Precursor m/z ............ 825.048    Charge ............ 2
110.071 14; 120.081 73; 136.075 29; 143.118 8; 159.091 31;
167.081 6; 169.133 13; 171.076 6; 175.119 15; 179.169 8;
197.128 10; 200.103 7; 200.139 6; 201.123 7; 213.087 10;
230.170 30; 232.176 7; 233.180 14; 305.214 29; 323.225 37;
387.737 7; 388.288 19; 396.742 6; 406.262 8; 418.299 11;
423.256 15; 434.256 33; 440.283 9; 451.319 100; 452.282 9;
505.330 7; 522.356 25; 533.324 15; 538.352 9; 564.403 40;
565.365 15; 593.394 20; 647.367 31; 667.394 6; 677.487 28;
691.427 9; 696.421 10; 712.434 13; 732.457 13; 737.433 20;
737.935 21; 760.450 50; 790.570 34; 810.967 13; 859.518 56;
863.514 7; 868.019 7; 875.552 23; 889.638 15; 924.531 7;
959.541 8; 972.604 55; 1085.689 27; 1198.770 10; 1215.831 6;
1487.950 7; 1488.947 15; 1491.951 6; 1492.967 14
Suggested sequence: [+304.2071]-EVNLVLLLK[+304.2071] [0.99]
Modified residues: a TMTpro tag on the N-terminus and a TMTpro tag on K9
Chemical formula: C65[13C]14H139N13[15N]4O19
Monoisotopic mass: 1648.0784 Da
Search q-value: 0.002
From protein: Protein-glutamine gamma-glutamyltransferase E (TGM3, Q08188)
Order not shown by the fragments: none
Fragment assignments:
intact tag: 305.214
a1: 406.262
b1: 434.256
internal NLVL: 440.283
y1: 451.319
a2: 505.330
b2: 533.324
y2: 564.403
b3: 647.367
y3: 677.487
a4: 732.457
b4: 760.450
y4: 790.570
b5: 859.518
y5: 889.638
b6: 972.604
b7: 1085.689
b8: 1198.770
y8: 1215.831

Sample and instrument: The sample is from Homo sapiens. Proteins were proteolysed with trypsin. For these measurements the instrument was Orbitrap Exploris 480 and fragmentation was done by HCD.